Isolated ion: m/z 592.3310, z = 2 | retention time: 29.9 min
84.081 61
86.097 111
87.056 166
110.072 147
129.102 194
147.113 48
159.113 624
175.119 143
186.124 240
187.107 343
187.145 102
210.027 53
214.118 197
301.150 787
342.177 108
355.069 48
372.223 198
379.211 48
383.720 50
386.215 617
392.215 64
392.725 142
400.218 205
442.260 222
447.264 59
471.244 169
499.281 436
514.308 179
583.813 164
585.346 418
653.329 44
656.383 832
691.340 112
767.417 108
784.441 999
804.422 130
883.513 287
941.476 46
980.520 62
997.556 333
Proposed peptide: SVNVQAAKPNR [0.99]
Mods: none; Elemental formula: C49H86N18O16; Calculated monoisotopic mass: 1182.6469 Da; Intensity explained: 85%; Bonds covered: 8 of 10; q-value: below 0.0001
Assignments: 175.119 is y1, 386.215 is y3, 514.308 is y4, 585.346 is y5, 656.383 is y6, 784.441 is y7, 392.725 is y7 2+, 883.513 is y8, 442.260 is y8 2+, 997.556 is y9, 499.281 is y9 2+, 187.107 is b2, 301.150 is b3, 400.218 is b4, 767.417 is y7-NH3, 980.520 is y9-NH3, 653.329 is b7-NH3, 159.113 is a2, 372.223 is a4, 583.813 is parent-NH3 2+, 186.124 is internal-VN-CO, 214.118 is internal-VN, 342.177 is internal-NVQ, 84.081 is immonium K-NH3, 87.056 is immonium N

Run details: Organism(s): Drosophila melanogaster. Sample details: material: whole larvae lysate; extract: anti-Myc immunoprecipitation. Enzymatic digestion was performed using trypsin. MS/MS acquired on Q Exactive.